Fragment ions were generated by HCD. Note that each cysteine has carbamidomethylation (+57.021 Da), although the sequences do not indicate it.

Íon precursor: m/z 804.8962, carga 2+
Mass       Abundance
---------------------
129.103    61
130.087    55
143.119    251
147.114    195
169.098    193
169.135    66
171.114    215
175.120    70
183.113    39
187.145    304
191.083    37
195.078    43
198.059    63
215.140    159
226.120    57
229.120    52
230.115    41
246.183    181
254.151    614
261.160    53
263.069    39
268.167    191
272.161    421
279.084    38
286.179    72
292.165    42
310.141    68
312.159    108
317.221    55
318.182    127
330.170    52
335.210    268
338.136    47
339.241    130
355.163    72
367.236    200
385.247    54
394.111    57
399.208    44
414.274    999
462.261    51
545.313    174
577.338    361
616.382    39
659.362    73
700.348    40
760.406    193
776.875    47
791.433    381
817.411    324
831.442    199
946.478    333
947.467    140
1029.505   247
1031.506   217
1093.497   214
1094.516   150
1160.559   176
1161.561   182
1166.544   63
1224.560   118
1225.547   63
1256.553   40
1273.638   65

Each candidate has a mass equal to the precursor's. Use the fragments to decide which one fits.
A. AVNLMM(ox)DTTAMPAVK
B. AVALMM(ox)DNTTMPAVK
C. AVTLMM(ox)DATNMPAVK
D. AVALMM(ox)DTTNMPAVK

Answer: C (AVTLMM(ox)DATNMPAVK). Looking at matched b and y ions, we get 6 for A, 6 for B, 14 for C and 8 for D.

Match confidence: 0.98
Ions assigned:
147.114: y1
246.183: y2
317.221: y3
414.274: y4
545.313: y5
659.362: y6
760.406: y7
831.442: y8
946.478: y9
1093.497: y10
1224.560: y11
171.114: b2
272.161: b3
385.247: b4
129.103: y1-18
130.087: y1-17
1029.505: y10-64
1273.638: y12-64
254.151: b3-18
367.236: b4-18
143.119: a2
169.098: int. PA
187.145: int. TL-28
215.140: int. TL
263.069: int. M(ox)D
268.167: int. PAV
279.084: int. MM(ox)
394.111: int. MM(ox)D
399.208: int. MPAV